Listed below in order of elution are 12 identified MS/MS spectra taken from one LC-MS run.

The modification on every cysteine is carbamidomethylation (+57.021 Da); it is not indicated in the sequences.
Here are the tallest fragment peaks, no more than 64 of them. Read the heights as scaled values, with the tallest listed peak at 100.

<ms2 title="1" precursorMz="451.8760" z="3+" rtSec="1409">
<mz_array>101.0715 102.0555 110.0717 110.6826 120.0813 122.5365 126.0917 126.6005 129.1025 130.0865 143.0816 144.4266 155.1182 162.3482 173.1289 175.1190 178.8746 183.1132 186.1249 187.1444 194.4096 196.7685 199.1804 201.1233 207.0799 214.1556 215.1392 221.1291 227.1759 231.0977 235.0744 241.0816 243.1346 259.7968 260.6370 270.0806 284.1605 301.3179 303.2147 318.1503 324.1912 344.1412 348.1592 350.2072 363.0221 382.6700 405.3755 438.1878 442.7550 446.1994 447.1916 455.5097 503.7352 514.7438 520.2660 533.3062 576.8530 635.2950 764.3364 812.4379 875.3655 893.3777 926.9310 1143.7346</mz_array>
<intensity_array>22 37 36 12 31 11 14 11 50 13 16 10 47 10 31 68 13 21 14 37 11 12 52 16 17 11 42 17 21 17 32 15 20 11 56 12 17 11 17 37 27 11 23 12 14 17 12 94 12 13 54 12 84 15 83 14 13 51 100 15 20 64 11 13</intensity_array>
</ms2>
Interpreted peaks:
  764.3364 y6
  438.1878 y7-H2O++
  503.7352 y8++
  520.2660 y4
  175.1190 y1
  893.3777 y7
  260.6370 y4++
  447.1916 y7++
  199.1804 LI-CO internal
  635.2950 y5
  215.1392 IE-CO internal
  102.0555 imm E
  318.1503 y5++
  235.0744 b2
  173.1289 SL-CO internal
  348.1592 b3
  227.1759 LI internal
  183.1132 SL-H2O internal
  875.3655 y7-H2O
  243.1346 IE internal
  382.6700 y6++
  303.2147 y2
  284.1605 b3-CH4SO
  207.0799 a2
  201.1233 SL internal
  446.1994 precursor-NH3+++
Candidate peptides: {"M[+15.9949]SLIEEDGCKR": "99%"}

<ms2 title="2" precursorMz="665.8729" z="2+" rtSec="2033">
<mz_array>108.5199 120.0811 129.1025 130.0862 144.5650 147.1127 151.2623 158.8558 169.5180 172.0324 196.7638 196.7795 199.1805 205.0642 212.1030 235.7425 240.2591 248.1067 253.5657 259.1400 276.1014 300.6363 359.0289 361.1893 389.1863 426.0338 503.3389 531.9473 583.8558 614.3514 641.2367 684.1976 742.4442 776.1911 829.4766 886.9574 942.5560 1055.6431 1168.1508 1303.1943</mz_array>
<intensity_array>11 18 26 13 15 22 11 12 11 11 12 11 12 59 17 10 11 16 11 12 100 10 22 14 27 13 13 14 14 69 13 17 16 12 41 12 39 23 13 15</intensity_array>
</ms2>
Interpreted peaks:
  276.1014 b3
  614.3514 y5
  205.0642 b2
  829.4766 y7
  942.5560 y8
  389.1863 b4
  129.1025 y1-H2O
  1055.6431 y9
  147.1127 y1
  212.1030 b3-CH4SO
  248.1067 a3
  742.4442 y6
  361.1893 a4
  130.0862 y1-NH3
Candidate peptides: {"M[+15.9949]GALISKPQLEK": "99%"}

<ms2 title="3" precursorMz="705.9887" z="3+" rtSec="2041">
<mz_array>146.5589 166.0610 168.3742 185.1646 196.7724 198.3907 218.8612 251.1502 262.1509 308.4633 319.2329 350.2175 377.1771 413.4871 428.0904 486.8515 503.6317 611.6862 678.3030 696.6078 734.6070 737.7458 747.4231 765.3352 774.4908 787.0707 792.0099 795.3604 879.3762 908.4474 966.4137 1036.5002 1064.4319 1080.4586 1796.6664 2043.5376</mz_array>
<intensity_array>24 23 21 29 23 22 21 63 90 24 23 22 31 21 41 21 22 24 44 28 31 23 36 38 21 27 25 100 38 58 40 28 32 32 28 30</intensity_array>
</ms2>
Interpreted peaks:
  795.3604 b7
  262.1509 y2
  251.1502 b2
  908.4474 b8
  678.3030 y6
  966.4137 y9
  879.3762 y8
  765.3352 y7
  1080.4586 y10
  377.1771 y3
  1036.5002 b9
  350.2175 b3
Candidate peptides: {"IHVSDQDLQNSNSSVDDSR": "99%"}

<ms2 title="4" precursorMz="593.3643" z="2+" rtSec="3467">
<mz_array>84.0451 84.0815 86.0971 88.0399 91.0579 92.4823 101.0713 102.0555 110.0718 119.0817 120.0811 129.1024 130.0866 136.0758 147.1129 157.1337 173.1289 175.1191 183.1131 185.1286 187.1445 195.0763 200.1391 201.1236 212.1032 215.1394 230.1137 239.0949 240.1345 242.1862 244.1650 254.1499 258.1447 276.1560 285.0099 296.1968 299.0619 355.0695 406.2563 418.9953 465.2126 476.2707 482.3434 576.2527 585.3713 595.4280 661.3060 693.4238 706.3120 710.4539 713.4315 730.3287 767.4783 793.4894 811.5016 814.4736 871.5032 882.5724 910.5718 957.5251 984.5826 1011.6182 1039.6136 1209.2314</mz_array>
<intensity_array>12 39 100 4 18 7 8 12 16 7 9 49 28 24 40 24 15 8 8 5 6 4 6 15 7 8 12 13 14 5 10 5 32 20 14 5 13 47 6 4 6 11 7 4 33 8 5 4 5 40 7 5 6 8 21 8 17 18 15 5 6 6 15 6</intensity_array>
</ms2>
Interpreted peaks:
  86.0971 imm L/I
  129.1024 y1-H2O
  147.1129 y1
  710.4539 b6
  84.0815 imm K-NH3
  258.1447 y2-H2O
  130.0866 y1-NH3
  811.5016 b7
  276.1560 y2
  882.5724 a8
  910.5718 b8
  1039.6136 b9
  102.0555 imm E
  84.0451 imm E-H2O
  476.2707 y4
  595.4280 b5
  793.4894 b7-H2O
  482.3434 b4
  1011.6182 a9
  406.2563 b7++
  693.4238 b6-NH3
  88.0399 imm D
Candidate peptides: {"RVLLLDTVEK": "99%"}

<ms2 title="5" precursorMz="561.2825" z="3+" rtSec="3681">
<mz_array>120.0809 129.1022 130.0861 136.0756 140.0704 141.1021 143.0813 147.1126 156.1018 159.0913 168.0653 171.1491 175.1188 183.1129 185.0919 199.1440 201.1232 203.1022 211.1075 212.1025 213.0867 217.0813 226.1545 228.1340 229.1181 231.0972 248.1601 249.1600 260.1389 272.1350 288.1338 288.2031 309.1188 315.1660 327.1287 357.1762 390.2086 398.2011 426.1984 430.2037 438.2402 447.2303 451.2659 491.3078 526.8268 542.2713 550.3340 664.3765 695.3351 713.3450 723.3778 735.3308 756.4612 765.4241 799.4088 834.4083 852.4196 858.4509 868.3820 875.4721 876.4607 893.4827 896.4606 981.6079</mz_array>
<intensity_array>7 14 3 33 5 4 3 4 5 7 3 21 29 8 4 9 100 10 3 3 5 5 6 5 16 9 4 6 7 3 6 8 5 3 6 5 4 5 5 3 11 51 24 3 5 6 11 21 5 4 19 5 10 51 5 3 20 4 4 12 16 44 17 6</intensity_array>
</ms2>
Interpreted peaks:
  447.2303 y4
  136.0756 imm Y
  175.1188 y1
  171.1491 a2
  852.4196 y7
  723.3778 y6
  199.1440 b2
  713.3450 b8-H2O
  390.2086 y3
  834.4083 y7-H2O
  272.1350 y2-NH3
  430.2037 y4-NH3
Candidate peptides: {"VVSEAGSTVEYLGTNR": "90%"}
Probable second peptide in the scan: DIQTNVYIR (2+), giving b2 229.1181, y2 288.2031, b3 357.1762, y3 451.2659, y4 550.3340, y5 664.3765, y6 765.4241, y7 893.4827

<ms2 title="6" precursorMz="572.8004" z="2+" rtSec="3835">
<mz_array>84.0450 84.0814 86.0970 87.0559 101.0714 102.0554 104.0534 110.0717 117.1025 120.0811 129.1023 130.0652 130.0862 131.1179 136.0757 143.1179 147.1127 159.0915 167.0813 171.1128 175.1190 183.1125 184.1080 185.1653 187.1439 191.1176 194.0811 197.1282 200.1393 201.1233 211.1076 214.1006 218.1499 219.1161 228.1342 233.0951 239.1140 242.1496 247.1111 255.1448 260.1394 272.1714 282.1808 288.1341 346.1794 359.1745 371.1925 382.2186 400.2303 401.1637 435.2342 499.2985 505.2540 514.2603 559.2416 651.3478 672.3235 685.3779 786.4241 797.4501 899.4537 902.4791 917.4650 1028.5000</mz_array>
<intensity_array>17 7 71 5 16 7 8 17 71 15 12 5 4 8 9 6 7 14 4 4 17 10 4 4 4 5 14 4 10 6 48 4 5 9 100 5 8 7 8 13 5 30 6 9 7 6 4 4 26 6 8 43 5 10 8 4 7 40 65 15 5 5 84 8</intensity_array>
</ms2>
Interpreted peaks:
  228.1342 b2
  917.4650 y7
  786.4241 y6
  211.1076 b2-NH3
  499.2985 y4
  685.3779 y5
  272.1714 y2
  400.2303 y3
  84.0450 imm Q-NH3
  175.1190 y1
  101.0714 imm Q
  159.0915 imm W
  255.1448 y2-NH3
  514.2603 y8-H2O++
  200.1393 a2
  288.1341 TW internal
  104.0534 imm M
  1028.5000 y8-NH3
  359.1745 b3
  899.4537 y7-H2O
  260.1394 TW-CO internal
  233.0951 MT internal
  382.2186 y3-H2O
Candidate peptides: {"VQMTWVQPR": "99%"}

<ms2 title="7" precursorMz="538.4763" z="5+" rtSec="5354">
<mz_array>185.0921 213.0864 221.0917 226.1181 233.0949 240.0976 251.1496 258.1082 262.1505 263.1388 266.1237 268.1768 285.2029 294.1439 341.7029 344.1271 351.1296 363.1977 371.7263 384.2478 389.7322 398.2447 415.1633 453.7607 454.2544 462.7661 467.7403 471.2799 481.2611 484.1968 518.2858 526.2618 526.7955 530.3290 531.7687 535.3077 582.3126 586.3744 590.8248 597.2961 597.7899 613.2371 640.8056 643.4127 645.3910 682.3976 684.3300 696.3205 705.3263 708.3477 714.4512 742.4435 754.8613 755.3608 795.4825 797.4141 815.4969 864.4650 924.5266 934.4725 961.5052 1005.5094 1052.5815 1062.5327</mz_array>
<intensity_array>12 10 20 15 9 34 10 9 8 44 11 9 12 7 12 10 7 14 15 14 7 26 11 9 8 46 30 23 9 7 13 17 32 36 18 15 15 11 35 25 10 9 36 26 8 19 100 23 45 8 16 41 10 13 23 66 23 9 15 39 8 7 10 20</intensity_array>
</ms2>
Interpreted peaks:
  684.3300 y6
  797.4141 y7
  462.7661 b8++
  705.3263 y13++
  934.4725 y8
  640.8056 y12++
  590.8248 b10++
  240.0976 EQ-H2O internal
  526.7955 b9++
  467.7403 y8++
  398.2447 b7++
  597.2961 y5
  795.4825 b7
  696.3205 y13-H2O++
  1062.5327 y10
  682.3976 b6
  531.7687 y10++
  526.2618 y4
  582.3126 b10-NH3++
  924.5266 b8
  226.1181 PQ internal
  363.1977 y3
  755.3608 y14++ isotope
  518.2858 b9-NH3++
  341.7029 b6++
  285.2029 b2
  266.1237 GAH internal
  251.1496 HL internal
  754.8613 y14++
  1052.5815 b9
  268.1768 b2-NH3
  453.7607 b8-H2O++
  258.1082 EQ internal
  454.2544 b8-NH3++
  262.1505 y2
  389.7322 b7-NH3++
  1005.5094 y9
Candidate peptides: {"KRPQTALEQQVESMGAHLSAYTSR": "99%"}

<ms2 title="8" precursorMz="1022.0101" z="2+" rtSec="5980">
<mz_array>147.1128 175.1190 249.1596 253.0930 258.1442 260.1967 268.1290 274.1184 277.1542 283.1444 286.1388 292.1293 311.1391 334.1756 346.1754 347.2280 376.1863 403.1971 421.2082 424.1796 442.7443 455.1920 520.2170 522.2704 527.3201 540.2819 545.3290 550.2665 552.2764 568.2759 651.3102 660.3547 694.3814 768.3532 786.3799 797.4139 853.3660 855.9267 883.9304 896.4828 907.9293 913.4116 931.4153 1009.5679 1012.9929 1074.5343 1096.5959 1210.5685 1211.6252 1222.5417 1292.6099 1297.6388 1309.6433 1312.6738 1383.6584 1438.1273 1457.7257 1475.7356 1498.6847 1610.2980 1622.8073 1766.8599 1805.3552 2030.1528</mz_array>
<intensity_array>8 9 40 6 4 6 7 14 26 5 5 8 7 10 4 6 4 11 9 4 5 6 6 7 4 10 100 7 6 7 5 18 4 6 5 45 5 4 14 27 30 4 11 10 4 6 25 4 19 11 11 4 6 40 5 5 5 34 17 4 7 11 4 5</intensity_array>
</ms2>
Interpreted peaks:
  545.3290 y5
  797.4139 y7
  1312.6738 y12
  249.1596 a2
  1475.7356 y13
  896.4828 y8
  277.1542 b2
  1096.5959 y10
  1211.6252 y11
  660.3547 y6
  1498.6847 b13
  883.9304 y16++
  274.1184 GSF-H2O internal
  1766.8599 y16
  403.1971 b4-H2O
  334.1756 b3
  1009.5679 y9
  540.2819 a5
  421.2082 b4
  147.1128 y1
  292.1293 GSF internal
  550.2665 b5-H2O
  1622.8073 y14
  568.2759 b5
  268.1290 PTS-H2O internal
  311.1391 FY internal
  260.1967 y2
  253.0930 HD internal
  455.1920 GSFY internal
  347.2280 y3
  1457.7257 y13-H2O
  1383.6584 b12
  283.1444 FY-CO internal
  286.1388 PTS internal
  1012.9929 precursor-H2O++
  258.1442 LGS internal
  527.3201 y5-H2O
Candidate peptides: {"YLGSFYTDSLVHDPTSLK": "99%"}

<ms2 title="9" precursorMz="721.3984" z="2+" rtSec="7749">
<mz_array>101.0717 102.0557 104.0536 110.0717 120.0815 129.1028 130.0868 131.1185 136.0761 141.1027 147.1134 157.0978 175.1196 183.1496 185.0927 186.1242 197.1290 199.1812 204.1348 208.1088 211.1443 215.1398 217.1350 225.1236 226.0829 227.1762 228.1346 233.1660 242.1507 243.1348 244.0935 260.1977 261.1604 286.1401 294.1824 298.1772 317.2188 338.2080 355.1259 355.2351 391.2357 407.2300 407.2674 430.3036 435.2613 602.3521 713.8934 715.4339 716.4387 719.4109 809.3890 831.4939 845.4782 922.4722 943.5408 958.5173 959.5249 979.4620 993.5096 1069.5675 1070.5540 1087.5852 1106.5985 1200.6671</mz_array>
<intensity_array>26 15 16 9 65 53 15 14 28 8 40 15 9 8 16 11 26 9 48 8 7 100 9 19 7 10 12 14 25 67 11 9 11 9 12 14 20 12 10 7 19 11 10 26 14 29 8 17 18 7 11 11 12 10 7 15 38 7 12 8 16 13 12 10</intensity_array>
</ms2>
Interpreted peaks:
  215.1398 a2
  243.1348 b2
  129.1028 y1-H2O
  204.1348 y2
  147.1134 y1
  602.3521 y6
  101.0717 imm Q
  430.3036 y4
  317.2188 y3
  225.1236 b2-H2O
  715.4339 y7
  130.0868 y1-NH3
  958.5173 y9
  102.0557 a1
  338.2080 b3-H2O
  186.1242 y2-H2O
  286.1401 LGD internal
  355.2351 LLQ internal
Candidate peptides: {"ELLQNELGDLLGK": "99%"}

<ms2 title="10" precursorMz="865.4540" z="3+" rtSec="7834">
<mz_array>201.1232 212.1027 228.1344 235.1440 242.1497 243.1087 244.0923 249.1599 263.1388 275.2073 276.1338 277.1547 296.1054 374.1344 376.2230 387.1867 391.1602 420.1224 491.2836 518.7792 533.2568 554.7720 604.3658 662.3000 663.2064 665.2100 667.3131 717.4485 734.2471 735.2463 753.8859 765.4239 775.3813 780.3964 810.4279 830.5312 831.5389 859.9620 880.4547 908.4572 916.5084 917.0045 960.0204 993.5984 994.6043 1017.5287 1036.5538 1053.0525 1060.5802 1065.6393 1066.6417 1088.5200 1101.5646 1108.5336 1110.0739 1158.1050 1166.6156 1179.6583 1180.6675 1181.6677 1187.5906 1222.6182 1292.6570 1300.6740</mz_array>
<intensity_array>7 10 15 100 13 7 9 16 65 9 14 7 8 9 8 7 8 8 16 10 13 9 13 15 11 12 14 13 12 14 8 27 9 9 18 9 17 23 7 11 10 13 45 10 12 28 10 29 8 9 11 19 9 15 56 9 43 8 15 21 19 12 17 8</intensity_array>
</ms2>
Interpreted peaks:
  235.1440 a2
  263.1388 b2
  1110.0739 y19++
  960.0204 y16++
  1166.6156 y20++
  1053.0525 y18++
  1017.5287 y17++
  765.4239 y6
  859.9620 y14++
  810.4279 y13++
  249.1599 YL-CO internal
  228.1344 LN internal
  917.0045 y15++ isotope
  242.1497 LQ internal
  1036.5538 y8
  916.5084 y15++
  518.7792 y8++
  244.0923 QD internal
  1158.1050 y20-NH3++
  1101.5646 y19-NH3++
  753.8859 y12++
  376.2230 b3
  201.1232 SL internal
  880.4547 y7
  277.1547 YL internal
  387.1867 ADSL internal
Candidate peptides: {"VYLNADSLVLNLQDRDSYNLLR": "99%"}

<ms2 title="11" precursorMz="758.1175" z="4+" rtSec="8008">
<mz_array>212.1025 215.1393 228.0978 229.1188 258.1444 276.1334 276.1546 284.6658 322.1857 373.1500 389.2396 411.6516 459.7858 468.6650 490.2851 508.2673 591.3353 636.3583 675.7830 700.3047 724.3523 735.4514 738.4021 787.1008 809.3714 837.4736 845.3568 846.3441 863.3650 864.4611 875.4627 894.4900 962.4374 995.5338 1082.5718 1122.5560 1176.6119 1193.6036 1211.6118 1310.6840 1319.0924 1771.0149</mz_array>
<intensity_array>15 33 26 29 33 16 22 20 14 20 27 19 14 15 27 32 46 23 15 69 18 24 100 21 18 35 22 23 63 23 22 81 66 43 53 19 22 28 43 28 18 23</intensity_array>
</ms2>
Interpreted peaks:
  508.2673 y3
  1193.6036 y9
  636.3583 y4
  864.4611 y6
  1122.5560 y8
  276.1334 b2
  322.1857 y2
Candidate peptides: {"FQTIYHTLEDTVTATDAEEDLKWFR": "90%"}
Probable second peptide in the scan: WGEAGAQYVVESTGVFTTIEK (3+), giving y2 276.1546, b3 373.1500, y3 389.2396, y4 490.2851, y5 591.3353, b7 700.3047, y6 738.4021, y7 837.4736, b8 863.3650, y8 894.4900, b9 962.4374, y9 995.5338, y10 1082.5718, y11 1211.6118, y12 1310.6840

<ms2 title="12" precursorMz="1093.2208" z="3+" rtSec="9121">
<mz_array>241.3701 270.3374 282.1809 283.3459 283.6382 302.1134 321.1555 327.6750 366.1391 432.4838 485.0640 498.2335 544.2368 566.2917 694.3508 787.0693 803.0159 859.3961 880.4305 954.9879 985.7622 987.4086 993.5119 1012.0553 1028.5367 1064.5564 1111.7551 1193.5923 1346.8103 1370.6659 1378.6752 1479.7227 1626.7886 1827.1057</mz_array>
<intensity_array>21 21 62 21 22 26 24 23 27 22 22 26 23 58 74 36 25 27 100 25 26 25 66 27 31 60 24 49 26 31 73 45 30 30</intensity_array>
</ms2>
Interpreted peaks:
  880.4305 y6
  694.3508 y5
  1378.6752 y11
  993.5119 y7
  282.1809 PLA internal
  1064.5564 y8
  566.2917 y4
  1193.5923 y9
  1479.7227 y12
  1370.6659 b12
  1626.7886 y13
  859.3961 b7
  302.1134 DW internal
  321.1555 y2-NH3
  544.2368 b4
Candidate peptides: {"EIDWMALNGINLPLAFTGQEALWQEVYR": "90%"}

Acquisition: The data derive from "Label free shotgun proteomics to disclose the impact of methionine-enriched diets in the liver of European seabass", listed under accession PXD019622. The origin of the sample is Dicentrarchus labrax. Conditions of this sample: material: liver; time: 85 days of feeding. The sample was digested using trypsin. Spectra from Q Exactive.